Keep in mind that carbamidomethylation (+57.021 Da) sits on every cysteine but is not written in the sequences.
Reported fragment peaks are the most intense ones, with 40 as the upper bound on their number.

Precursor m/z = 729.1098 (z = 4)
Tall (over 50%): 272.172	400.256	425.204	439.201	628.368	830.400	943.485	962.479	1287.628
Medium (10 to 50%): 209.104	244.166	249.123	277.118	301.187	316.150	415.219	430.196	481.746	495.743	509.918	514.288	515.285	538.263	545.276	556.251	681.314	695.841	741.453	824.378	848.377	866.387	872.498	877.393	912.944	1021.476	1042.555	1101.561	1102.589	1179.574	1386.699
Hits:
- FEAHAPSHIVSVDHVGENDMILDVGPK (secure)
Formula: C128H197N35O41S | Error: -0.9 ppm | Bond coverage: 16 of 26 | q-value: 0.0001 | Residues the ladder does not order: F1-E2, A3-A5, P6-H8, S11-D13, G16-E17, N18-D19, P26-K27
Peak annotations: 244.166 y2 | 301.187 y3 | 400.256 y4 | 515.285 y5 | 628.368 y6 | 741.453 y7 | 872.498 y8 | 1101.561 y10 | 1287.628 y12 | 1386.699 y13 | 912.944 y17^2 | 962.479 y18^2 | 277.118 b2 | 556.251 b5 | 877.393 b8 | 439.201 b8^2 | 495.743 b9^2 | 545.276 b10^2 | 695.841 b13^2 | 509.918 b14^3 | 1021.476 b19^2 | 681.314 b19^3 | 430.196 b8-18^2 | 249.123 a2 | 209.104 internal AH

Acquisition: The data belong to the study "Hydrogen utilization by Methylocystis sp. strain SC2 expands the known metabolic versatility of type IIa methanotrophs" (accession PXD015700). organism=Methylocystis hydrogenophila. Experimental condition: strain: SC2; material: cells. The digest was prepared with trypsin. Instrument = Q Exactive.